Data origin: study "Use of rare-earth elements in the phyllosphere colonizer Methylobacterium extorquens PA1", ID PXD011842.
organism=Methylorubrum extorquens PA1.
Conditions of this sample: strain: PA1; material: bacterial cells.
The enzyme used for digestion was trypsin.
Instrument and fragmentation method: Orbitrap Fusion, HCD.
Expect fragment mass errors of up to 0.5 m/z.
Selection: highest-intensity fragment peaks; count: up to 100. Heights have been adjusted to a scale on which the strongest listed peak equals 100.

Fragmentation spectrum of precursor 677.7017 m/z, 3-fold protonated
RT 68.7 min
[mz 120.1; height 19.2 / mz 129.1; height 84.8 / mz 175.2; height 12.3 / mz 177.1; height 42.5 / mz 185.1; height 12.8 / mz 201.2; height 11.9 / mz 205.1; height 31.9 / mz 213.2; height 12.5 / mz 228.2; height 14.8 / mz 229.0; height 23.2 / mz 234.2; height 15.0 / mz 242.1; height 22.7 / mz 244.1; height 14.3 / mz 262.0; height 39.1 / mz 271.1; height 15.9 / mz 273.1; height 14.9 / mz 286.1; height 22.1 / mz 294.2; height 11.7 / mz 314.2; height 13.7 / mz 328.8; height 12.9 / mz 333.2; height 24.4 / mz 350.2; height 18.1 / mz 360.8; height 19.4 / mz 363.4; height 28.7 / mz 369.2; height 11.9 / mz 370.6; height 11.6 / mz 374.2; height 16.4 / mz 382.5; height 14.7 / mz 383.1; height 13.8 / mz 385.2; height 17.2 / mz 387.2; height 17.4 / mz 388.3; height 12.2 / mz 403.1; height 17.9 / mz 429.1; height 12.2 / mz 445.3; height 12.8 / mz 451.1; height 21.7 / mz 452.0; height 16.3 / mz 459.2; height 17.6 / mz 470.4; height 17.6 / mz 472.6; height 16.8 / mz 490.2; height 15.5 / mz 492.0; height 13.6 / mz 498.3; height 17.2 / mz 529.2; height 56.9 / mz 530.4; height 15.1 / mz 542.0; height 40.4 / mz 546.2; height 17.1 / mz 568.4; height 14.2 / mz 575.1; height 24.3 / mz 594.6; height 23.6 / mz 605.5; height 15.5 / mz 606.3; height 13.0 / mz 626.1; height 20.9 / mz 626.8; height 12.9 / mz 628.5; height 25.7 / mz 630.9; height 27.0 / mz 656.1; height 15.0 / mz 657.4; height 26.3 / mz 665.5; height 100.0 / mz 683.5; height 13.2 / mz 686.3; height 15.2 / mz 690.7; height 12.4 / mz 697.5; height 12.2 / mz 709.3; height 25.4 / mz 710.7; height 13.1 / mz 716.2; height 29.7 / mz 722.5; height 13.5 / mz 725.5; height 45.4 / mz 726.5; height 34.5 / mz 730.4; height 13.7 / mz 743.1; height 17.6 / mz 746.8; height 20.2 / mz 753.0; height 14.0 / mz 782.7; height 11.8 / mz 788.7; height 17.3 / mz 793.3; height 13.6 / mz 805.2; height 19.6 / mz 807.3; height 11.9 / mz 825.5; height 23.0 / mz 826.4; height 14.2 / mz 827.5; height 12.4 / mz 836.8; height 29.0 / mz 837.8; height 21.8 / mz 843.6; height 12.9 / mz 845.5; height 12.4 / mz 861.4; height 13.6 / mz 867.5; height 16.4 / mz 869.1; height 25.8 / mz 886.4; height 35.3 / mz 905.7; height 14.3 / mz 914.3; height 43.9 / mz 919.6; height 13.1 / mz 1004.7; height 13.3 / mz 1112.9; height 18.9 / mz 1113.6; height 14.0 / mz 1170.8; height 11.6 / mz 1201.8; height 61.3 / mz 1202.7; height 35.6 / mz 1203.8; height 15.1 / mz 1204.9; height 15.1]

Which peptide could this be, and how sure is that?
GFGVEVIKPYDTPVGSPIR 99%

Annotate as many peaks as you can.
- immonium F, 120.1
- y(1), 175.2
- a(2), 177.1
- b(2), 205.1
- a(3), 234.2
- b(3)-H2O, 244.1
- b(3), 262.0
- y(3), 385.2
- b(5), 490.2
- y(5), 529.2
- y(5) iso1, 530.4
- b(10) 2+, 546.2
- y(6), 628.5
- y(12) 2+, 665.5
- y(7), 725.5
- y(17) 2+, 914.3
- y(11), 1201.8
- y(11) iso1, 1202.7

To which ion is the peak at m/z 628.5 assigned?
That's y(6) at m/z 628.5, in other words the last 6 residues (VGSPIR), charge 1+.

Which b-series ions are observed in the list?
b2, b3, b5 and b10.

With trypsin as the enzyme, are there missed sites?
No, none.

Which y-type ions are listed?
y1, y3, y5, y6, y7, y11, y12 and y17.